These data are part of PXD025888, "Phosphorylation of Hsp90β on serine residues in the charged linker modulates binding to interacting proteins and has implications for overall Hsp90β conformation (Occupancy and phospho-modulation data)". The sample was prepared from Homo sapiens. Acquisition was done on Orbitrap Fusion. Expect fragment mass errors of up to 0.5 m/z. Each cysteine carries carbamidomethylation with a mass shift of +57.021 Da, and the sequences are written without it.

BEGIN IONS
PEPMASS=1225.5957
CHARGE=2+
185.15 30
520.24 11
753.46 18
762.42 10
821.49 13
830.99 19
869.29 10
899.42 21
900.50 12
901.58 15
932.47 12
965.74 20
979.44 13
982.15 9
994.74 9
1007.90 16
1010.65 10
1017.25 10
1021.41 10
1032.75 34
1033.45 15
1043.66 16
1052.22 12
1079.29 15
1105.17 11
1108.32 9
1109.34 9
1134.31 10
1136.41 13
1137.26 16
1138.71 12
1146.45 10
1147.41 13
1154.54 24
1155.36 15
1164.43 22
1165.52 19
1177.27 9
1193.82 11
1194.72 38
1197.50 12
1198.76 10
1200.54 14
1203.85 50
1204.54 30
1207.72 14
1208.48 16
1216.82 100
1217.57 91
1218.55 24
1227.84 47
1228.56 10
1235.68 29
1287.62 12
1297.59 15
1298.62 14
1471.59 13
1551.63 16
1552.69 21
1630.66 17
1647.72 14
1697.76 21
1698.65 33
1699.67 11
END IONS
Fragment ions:
* 185.15 = y1 +R[+10.0083]
* 520.24 = y4 +TAY
* 762.42 = y6 +IE
* 899.42 = y7 +H
* 1471.59 = y12
* 1697.76 = y14 +PE
* 932.47 = y15++ +R[+10.0083]
* 982.15 = y16++ +V
* 1032.75 = y17++ +T
* 753.46 = b6
* 979.44 = b8 +PE
* 1108.32 = b9 +E
* 1207.72 = b10 +V
* 1551.63 = b13 +SQE
* 901.58 = b15++ +HI
* 1052.22 = b18++ +ETA
* 1216.82 = parent-H2O++
* 1217.57 = parent-NH3++
* 900.50 = y7 isotope
Assignment: WAETVR[+10.0083]PEEVSQEHIETAYR[+10.0083]
Match probability: 99%
Modified residues: a heavy SILAC label on R6 and a heavy SILAC label on R20
Elemental formula: C94[13C]12H160N22[15N]8O36
Cleavages seen: 13 of 19
Precursor neutral mass: 2449.177 Da